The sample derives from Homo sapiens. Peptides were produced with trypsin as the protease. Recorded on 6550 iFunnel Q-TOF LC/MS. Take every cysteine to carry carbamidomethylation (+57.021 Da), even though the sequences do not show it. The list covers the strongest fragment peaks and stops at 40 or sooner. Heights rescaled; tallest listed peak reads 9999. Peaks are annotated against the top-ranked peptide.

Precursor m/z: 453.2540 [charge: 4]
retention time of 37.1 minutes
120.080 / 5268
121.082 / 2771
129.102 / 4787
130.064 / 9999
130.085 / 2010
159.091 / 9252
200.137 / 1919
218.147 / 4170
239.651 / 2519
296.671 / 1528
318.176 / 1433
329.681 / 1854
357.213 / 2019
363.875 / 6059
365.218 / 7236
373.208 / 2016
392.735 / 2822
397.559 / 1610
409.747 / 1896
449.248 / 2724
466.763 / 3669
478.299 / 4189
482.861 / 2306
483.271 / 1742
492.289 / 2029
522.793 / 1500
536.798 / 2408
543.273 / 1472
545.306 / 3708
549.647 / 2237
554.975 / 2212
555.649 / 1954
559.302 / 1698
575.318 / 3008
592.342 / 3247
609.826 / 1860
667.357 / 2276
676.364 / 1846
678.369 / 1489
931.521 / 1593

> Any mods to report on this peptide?
No.

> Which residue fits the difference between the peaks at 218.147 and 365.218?
Between the peaks lies a gap of 147.071, matching phenylalanine (F), for which the residue mass is 147.068.

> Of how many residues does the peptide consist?
15 amino acid residues.

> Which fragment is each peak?
| m/z | ion |
|---|---|
| 218.147 | y2 |
| 365.218 | y3 |
| 478.299 | y4 |
| 239.651 | y4++ |
| 592.342 | y5 |
| 296.671 | y5++ |
| 357.213 | b3 |
| 392.735 | b7++ |
| 931.521 | b8 |
| 559.302 | b9++ |
| 373.208 | b9+++ |
| 609.826 | b10++ |
| 129.102 | y1-H2O |
| 130.085 | y1-NH3 |
| 200.137 | y2-H2O |
| 575.318 | y5-NH3 |
| 676.364 | y6-NH3 |
| 120.080 | F immonium |
| 159.091 | W immonium |

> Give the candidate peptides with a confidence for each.
LKDKEVAFWTNLFAK
Confidence: high
Other contenders: n/a

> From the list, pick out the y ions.
y2, y3, y4 and y5.

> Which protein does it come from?
Liver carboxylesterase 1 (CES1, P23141), residues 539 to 553.

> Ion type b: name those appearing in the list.
b3, b7, b8, b9 and b10.

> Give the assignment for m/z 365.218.
The ion y3 gives the peak at m/z 365.218; it corresponds to the last 3 residues (FAK), charge 1+.